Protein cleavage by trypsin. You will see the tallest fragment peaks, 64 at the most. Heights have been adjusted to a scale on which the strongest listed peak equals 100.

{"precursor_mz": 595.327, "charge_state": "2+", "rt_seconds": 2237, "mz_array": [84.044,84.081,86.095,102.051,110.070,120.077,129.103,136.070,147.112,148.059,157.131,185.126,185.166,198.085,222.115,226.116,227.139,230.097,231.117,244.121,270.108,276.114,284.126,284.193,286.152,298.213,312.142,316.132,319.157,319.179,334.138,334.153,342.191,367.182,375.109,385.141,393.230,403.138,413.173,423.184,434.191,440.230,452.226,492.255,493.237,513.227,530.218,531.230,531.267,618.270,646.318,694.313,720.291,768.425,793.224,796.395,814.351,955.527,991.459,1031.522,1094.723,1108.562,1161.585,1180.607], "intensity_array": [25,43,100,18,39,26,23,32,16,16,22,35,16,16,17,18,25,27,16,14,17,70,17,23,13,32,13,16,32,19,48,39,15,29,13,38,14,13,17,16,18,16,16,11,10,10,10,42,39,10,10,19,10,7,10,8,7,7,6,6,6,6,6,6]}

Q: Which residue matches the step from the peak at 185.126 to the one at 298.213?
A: Subtraction gives 113.087, which matches the residue mass of leucine or isoleucine (L/I) (113.084).

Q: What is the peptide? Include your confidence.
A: IALVVYPDGDK (high, 99%)

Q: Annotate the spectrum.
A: Imm-K-NH3 84.08, Imm-L/I 86.10, y1-H2O 129.10, y1 147.11, a2 157.13, b2 185.13, y2-H2O 244.12, internal-PDG 270.11, internal-ALV 284.19, b3 298.21, y3 319.16, y4 434.19, y5-H2O 513.23, y5 531.23, y6 694.31